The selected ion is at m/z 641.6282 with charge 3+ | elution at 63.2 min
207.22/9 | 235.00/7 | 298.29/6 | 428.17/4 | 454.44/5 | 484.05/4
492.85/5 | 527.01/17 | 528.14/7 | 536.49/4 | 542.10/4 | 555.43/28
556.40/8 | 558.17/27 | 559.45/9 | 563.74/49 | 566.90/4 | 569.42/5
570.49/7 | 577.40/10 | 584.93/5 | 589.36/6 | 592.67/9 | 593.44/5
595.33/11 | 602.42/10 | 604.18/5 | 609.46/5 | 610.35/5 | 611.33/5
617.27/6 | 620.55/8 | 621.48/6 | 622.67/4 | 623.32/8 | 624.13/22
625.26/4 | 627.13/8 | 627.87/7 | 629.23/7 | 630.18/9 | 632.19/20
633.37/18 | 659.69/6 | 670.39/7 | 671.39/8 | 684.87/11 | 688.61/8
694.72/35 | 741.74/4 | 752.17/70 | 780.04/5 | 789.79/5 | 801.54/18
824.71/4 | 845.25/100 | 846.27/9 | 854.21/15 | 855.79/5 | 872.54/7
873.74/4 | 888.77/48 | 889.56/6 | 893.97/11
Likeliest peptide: FSWDNC(+71.04)DEGKDPAVIR
Certainty: 0.99
Molecular formula: C83H123N23O28S | Share of listed intensity explained: 45% | Bonds covered: 7 of 15 | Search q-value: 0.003 | Species: Homo sapiens | Precursor neutral mass: 1921.863 Da | Specificity: one end was not made by the enzyme | Residues whose order the peaks leave open: N5-D7, E8-K10, P12-R16
Explained peaks:
* 207.22 = a2
* 235.00 = b2
* 492.85 = y9(2+)
* 555.43 = y5
* 556.40 = y5 iso1
* 592.67 = y15(3+)
* 632.19 = b5-H2O
* 670.39 = y6
* 684.87 = b11(2+)
* 694.72 = y12(2+)
* 752.17 = y13(2+)
* 845.25 = y14(2+)
* 888.77 = y15(2+)

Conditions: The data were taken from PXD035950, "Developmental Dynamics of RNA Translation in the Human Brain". Sample: Homo sapiens. Sample conditions: material: neurons. Enzyme used for proteolysis: trypsin. How were the spectra acquired? On LTQ Orbitrap Velos, using CID. Fragments were measured at unit resolution, so match them within 0.5 m/z.